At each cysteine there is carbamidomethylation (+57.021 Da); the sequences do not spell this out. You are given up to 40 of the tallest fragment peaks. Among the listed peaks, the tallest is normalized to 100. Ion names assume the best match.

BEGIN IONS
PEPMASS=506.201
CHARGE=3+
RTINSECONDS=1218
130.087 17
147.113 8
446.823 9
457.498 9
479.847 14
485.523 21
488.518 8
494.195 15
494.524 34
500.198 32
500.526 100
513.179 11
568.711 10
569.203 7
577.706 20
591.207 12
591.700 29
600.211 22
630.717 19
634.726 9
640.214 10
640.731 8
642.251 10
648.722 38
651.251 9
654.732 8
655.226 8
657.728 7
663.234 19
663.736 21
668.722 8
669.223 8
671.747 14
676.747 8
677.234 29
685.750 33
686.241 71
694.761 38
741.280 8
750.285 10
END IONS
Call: unidentified

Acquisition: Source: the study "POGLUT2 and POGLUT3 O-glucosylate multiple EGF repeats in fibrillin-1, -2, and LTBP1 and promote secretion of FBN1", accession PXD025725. The sample material stems from Homo sapiens. Sample conditions: strain: HEK293T; material: recombinant protein purified from conditioned medium; genotype: wild type; protein: FBN2 C-terminal fragment. Proteins were subjected to digestion with trypsin. For these measurements the instrument was Q Exactive and fragmentation was done by HCD.